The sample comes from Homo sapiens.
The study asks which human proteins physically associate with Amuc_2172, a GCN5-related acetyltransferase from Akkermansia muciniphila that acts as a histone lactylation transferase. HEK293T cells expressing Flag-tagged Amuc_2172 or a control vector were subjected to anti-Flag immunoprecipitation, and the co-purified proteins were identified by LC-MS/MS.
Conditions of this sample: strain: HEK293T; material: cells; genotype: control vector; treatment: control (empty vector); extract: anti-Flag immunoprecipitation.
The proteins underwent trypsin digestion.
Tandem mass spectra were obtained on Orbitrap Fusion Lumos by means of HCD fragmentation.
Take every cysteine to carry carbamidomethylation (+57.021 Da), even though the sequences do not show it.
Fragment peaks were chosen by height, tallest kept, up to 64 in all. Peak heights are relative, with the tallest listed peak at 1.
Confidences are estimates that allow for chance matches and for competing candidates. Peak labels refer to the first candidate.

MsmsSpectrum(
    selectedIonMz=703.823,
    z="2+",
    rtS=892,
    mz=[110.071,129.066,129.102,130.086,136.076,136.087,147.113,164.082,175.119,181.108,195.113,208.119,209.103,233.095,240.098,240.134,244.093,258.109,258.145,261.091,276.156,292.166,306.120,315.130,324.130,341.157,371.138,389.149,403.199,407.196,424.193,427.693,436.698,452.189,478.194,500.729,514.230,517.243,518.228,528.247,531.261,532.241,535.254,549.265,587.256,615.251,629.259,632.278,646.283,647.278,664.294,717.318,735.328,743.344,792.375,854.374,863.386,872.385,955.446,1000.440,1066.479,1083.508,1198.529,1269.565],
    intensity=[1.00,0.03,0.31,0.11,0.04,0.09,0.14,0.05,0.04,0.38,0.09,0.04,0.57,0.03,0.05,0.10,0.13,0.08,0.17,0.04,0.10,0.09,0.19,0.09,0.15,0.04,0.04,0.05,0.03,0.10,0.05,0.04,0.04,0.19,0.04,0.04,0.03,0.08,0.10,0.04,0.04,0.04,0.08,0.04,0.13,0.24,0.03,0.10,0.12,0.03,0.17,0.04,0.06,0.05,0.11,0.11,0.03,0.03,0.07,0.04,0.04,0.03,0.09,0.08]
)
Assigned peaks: H immonium 110.071 | y1-H2O 129.102 | y1-NH3 130.086 | Y immonium 136.076 | y1 147.113 | a2 181.108 | b2 209.103 | internal-ME-CO 233.095 | internal-EQ-H2O 240.098 | internal-DQ 244.093 | internal-EQ 258.109 | y2-H2O 258.145 | internal-ME 261.091 | y2 276.156 | internal-YK 292.166 | b3-H2O 306.120 | internal-ADQ 315.130 | b3 324.130 | internal-EQM-H2O 371.138 | internal-EQM 389.149 | y3 407.196 | a4 424.193 | b7-H2O^2 427.693 | b7^2 436.698 | b4 452.189 | internal-ADQY 478.194 | b8^2 500.729 | y4-H2O 517.243 | y4-NH3 518.228 | y4 535.254 | internal-QYKE 549.265 | a5 587.256 | b5 615.251 | y5-H2O 646.283 | y5-NH3 647.278 | y5 664.294 | b6 743.344 | b7-H2O 854.374 | b7 872.385 | y7 955.446 | b8 1000.440 | y8-NH3 1066.479 | y8 1083.508 | y9 1198.529 | y10 1269.565
Top hit: HADQYKEQMEK (firm)
Mods: none
Formula: C59H91N17O21S
Intensity explained: 85%
Backbone bonds with an ion: 10 of 10
Protein: Myosin-10 (MYH10, P35580)
Residues the ladder does not order: none